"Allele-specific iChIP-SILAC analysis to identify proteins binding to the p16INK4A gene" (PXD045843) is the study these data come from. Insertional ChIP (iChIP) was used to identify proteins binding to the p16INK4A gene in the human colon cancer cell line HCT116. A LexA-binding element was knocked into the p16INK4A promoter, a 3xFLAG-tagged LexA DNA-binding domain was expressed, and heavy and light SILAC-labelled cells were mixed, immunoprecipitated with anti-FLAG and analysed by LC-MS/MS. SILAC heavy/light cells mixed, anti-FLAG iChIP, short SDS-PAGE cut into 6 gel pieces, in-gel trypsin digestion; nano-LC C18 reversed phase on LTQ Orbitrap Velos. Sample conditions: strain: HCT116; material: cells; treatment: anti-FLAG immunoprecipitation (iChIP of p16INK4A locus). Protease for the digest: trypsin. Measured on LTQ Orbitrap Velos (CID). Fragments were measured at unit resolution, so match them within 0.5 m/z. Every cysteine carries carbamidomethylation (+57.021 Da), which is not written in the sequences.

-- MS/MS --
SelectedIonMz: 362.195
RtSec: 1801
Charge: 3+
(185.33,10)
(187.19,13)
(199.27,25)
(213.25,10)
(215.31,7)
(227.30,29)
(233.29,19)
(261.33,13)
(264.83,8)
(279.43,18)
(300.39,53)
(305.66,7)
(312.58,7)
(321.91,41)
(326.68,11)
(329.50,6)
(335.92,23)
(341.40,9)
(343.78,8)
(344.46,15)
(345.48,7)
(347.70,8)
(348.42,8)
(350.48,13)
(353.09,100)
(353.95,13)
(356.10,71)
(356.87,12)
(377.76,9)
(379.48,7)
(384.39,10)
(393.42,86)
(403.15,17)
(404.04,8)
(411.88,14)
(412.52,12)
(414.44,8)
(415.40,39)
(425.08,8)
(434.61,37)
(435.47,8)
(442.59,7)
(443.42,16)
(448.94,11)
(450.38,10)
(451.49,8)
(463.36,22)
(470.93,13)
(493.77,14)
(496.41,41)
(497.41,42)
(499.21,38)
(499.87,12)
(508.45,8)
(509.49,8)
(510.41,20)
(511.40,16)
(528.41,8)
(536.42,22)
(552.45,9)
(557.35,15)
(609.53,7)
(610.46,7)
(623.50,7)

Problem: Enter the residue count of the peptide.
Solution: Residue count: 9.

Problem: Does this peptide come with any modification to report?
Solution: Modified: yes (a heavy SILAC label on K3 and a heavy SILAC label on K9).

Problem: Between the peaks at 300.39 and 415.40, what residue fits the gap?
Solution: The gap is 115.01, which matches aspartate (D), residue mass 115.03.

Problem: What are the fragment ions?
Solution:
261.33 → b3-H2O
264.83 → y4²⁺
279.43 → b5²⁺ or b3
300.39 → y2
335.92 → b6²⁺
393.42 → b7²⁺
415.40 → y3
470.93 → y7²⁺
499.21 → y8²⁺
528.41 → y4
557.35 → b5

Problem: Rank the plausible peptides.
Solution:
1. SGK(+6)YDLDFK(+6), confident, 99%

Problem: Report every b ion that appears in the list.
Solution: b5, b6 and b7.

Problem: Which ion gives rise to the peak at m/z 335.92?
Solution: m/z 335.92 is identified as b6²⁺, representing the first 6 residues (SGKYDL), charge 2+.

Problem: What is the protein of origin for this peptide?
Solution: Alpha-enolase (ENO1, P06733), residues 254 to 262.